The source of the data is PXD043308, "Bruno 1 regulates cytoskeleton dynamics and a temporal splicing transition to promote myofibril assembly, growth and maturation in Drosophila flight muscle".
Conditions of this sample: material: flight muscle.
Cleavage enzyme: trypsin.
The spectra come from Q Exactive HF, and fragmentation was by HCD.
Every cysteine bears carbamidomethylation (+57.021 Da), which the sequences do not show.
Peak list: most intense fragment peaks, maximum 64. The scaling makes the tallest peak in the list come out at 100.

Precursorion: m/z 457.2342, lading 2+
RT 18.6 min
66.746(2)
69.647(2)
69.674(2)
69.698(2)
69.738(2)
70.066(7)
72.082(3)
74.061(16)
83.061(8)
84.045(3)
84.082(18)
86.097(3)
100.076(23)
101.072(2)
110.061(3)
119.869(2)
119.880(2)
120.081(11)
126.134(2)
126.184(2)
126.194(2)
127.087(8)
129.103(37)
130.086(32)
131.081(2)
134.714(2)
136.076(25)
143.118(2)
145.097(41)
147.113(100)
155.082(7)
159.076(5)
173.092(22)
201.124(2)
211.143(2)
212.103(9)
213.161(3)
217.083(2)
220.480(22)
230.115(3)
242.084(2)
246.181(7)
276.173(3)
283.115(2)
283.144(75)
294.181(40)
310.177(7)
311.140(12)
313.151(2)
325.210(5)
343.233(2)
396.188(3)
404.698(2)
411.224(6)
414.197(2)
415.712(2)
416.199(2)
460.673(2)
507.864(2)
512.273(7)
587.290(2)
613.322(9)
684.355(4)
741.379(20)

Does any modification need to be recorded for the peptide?
Negative.

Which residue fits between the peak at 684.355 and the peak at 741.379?
Subtraction gives 57.024, which matches the residue mass of glycine (G) (57.021).

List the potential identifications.
ATGATTTYK
Posterior probability: 0.99

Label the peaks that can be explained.
- imm. T, 74.061
- imm. K-NH3, 84.082
- y1-H2O+, 129.103
- y1-NH3+, 130.086
- internal TG-CO, 131.081
- imm. Y, 136.076
- a2+, 145.097
- y1+, 147.113
- b2-H2O+, 155.082
- internal TG, 159.076
- b2+, 173.092
- b3-H2O+, 212.103
- b3+, 230.115
- b4-H2O+, 283.144
- y2+, 310.177
- y3+, 411.224
- y4+, 512.273
- y5+, 613.322
- y6+, 684.355
- y7+, 741.379

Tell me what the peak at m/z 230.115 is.
m/z 230.115 is due to b3+, that is, the first 3 residues (ATG), charge 1+.

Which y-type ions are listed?
y1, y2, y3, y4, y5, y6 and y7.